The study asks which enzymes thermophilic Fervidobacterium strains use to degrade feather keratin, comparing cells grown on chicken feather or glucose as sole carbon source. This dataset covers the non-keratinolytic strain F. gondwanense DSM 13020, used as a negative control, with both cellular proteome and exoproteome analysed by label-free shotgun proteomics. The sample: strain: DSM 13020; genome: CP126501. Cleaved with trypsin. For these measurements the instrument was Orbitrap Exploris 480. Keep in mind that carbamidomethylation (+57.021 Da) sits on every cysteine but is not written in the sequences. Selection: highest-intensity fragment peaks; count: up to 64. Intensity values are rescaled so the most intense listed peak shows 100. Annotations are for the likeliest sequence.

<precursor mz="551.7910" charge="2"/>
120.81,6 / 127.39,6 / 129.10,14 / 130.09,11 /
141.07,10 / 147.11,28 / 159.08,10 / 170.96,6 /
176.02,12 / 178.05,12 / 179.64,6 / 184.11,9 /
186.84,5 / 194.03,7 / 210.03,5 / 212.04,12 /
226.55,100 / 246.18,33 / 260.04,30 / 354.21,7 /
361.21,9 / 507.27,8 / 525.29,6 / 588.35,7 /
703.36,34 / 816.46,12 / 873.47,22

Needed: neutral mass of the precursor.
In daltons, 1101.567, from (m/z − 1.00728) × 2.

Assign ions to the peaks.
mz,ion
147.11,y1 +K
246.18,y2 +V
361.21,y3 +D
703.36,y6 +DNI
873.47,y8 +GL
129.10,y1-H2O
130.09,y1-NH3
507.27,y10-H2O++

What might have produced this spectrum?
- AGTGLDNIDVK (prob. 0.99)

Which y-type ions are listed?
y1, y2, y3, y6 and y8.

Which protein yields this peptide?
D-3-phosphoglycerate dehydrogenase (SAMN02745226_00813, A0A1M7SE84), residues 70 to 80.

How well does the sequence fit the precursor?
Calculated m/z: 551.7906; error: +0.8 ppm.